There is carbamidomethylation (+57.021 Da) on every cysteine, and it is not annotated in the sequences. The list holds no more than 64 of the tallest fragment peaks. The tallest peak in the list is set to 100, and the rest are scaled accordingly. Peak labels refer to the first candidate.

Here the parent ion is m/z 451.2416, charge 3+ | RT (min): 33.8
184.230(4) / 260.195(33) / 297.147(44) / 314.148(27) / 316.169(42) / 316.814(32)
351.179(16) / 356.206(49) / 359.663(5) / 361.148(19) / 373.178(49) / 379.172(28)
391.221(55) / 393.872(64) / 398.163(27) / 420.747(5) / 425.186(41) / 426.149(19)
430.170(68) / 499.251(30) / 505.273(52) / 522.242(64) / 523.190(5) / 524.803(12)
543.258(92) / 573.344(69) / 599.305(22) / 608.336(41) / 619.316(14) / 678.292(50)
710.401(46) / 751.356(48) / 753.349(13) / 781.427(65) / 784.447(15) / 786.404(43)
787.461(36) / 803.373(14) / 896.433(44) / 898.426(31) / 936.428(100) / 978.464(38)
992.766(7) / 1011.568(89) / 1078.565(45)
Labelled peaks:
260.195	y(2) +IK
573.344	y(6)
710.401	y(7) +H
781.427	y(8) +A
391.221	y(8)(2+)
505.273	y(10)(2+) +DL
978.464	b(10)
351.179	AHAA internal
Candidate sequences:
- VGWDLAHAAGNIK (0.99)
PTMs: none
Formula: C61H94N18O17
Precursor error: -1.1 ppm
Explained intensity: 22%
Bond coverage: 6 of 12
From protein: Kynureninase (kynU, A5FMM4)
Protein positions: 215-227
Observed mass: 1350.703 Da
Residues whose order the peaks leave open: V1-W3, D4-L5, A8-G10, I12-K13

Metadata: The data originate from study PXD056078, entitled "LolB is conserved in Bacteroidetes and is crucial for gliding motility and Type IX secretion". The sample material stems from Flavobacterium johnsoniae. Protein cleavage by trypsin. Instrument | timsTOF Pro.